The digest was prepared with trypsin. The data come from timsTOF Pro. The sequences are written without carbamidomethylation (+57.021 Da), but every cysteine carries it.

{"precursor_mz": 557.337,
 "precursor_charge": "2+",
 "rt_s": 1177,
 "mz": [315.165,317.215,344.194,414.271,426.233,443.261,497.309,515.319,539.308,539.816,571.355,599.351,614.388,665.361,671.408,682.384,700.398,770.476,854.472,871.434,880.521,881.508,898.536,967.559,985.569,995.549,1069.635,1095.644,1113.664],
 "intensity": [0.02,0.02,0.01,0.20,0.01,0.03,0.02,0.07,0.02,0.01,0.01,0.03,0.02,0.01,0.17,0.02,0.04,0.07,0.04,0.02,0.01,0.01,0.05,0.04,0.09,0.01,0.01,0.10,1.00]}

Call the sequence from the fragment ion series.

Precursor record: m/z 557.337 | charge 2+ | neutral mass 1112.659 Da.

y series (read from the C-terminus; start 19.018, water plus a proton):
y? 317.215: +298.197 = an unassigned stretch
y? 414.271: +97.056 = P
y? 515.319: +101.048 = T
y? 614.388: +99.069 = V
y? 671.408: +57.020 = G
y? 770.476: +99.068 = V
y? 898.536: +128.060 = Q
y? 985.569: +87.033 = S
Difference between MH+ and the last y ion: 128.10 = K

Starting from a proton (1.007), the b series reads from the N-terminus:
b? 344.194: +343.187 = an unassigned stretch
b? 443.261: +99.067 = V
b? 599.351: +156.090 = maybe R, or G + V; order not shown
b? 700.398: +101.047 = T
b? 854.472: +154.074 = maybe G + P; order not shown
b? 967.559: +113.087 = L/I
Final b -> MH+ less water: 128.10 = K

From b 854.472, y 317.215 and the neutral mass: 57.01 = G

We match the spectrum to KSQVGVTPGLK, calculated mass 1112.655 Da. The mass differences alone cannot distinguish L from I.

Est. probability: 99%
Peak identities:
| m/z | ion |
|---|---|
| 317.215 | y3 |
| 414.271 | y4 |
| 515.319 | y5 |
| 614.388 | y6 |
| 671.408 | y7 |
| 770.476 | y8 |
| 898.536 | y9 |
| 985.569 | y10 |
| 344.194 | b3 |
| 443.261 | b4 |
| 599.351 | b6 |
| 700.398 | b7 |
| 854.472 | b9 |
| 967.559 | b10 |
| 497.309 | y5-H2O |
| 880.521 | y9-H2O |
| 881.508 | y9-NH3 |
| 426.233 | b4-NH3 |
| 682.384 | b7-H2O |
| 571.355 | a6 |
| 1113.664 | precursor |
| 315.165 | SQV internal |